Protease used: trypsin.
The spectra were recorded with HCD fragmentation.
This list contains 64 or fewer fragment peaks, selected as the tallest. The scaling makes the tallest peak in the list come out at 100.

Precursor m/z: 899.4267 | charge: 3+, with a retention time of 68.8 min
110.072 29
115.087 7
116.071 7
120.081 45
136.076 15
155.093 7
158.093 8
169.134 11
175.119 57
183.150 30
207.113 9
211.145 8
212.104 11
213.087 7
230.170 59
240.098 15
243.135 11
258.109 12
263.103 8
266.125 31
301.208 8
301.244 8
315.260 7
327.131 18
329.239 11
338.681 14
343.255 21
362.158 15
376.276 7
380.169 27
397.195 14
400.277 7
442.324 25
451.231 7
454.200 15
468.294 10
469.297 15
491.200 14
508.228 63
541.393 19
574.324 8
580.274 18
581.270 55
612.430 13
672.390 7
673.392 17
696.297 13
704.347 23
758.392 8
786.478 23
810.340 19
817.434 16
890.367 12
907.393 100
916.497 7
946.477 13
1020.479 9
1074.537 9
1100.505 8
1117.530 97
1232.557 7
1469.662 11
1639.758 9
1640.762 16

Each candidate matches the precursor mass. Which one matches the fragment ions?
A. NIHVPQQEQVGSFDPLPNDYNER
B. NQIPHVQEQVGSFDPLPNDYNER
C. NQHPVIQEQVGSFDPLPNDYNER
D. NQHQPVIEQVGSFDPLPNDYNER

NQHQPVIEQVGSFDPLPNDYNER, candidate D. Matched ions (b and y): 12 for A, 12 for B, 13 for C and 15 for D.

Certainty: 99%
Peak annotations:
| m/z | ion |
|---|---|
| 175.119 | y1 |
| 581.270 | y4 |
| 696.297 | y5 |
| 810.340 | y6 |
| 907.393 | y7 |
| 454.200 | y7++ |
| 1020.479 | y8 |
| 1117.530 | y9 |
| 1232.557 | y10 |
| 380.169 | b3 |
| 508.228 | b4 |
| 704.347 | b6 |
| 817.434 | b7 |
| 946.477 | b8 |
| 1074.537 | b9 |
| 158.093 | y1-NH3 |
| 890.367 | y7-NH3 |
| 1100.505 | y9-NH3 |
| 362.158 | b3-H2O |
| 491.200 | b4-NH3 |
| 183.150 | internal-PL-CO |
| 211.145 | internal-PL |
| 212.104 | internal-PN |
| 213.087 | internal-DP |
| 240.098 | internal-EQ-H2O |
| 243.135 | internal-IE |
| 258.109 | internal-EQ |
| 263.103 | internal-FD |
| 266.125 | internal-QH |
| 327.131 | internal-PND |
| 110.072 | imm(H) |
| 120.081 | imm(F) |
| 136.076 | imm(Y) |